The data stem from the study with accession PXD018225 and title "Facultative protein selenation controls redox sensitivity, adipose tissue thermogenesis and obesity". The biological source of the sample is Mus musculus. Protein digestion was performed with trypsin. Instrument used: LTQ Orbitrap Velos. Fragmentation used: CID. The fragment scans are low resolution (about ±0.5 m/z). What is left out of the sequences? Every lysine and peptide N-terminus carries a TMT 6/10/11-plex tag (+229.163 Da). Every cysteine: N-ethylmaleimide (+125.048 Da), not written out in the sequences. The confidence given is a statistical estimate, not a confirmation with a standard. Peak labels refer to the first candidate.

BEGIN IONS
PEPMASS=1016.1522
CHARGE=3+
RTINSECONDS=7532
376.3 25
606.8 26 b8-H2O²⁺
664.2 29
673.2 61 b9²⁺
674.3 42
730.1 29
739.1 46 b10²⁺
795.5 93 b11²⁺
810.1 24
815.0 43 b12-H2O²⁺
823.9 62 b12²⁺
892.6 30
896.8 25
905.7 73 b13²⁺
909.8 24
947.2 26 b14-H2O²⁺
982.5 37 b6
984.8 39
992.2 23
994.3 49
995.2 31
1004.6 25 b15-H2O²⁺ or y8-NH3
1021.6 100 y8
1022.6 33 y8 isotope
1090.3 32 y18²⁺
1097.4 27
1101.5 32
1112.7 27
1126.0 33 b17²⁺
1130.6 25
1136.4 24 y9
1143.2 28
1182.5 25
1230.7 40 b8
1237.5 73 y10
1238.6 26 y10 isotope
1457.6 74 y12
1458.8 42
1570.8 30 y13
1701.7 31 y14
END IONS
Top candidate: LDWSHNFTN[Deamidated]MLGYTDPQFTELMR (prob. 0.65); LDWSHN[Deamidated]FTNMLGYTDPQFTELMR (prob. 0.30)
These differ only in where the modification sits.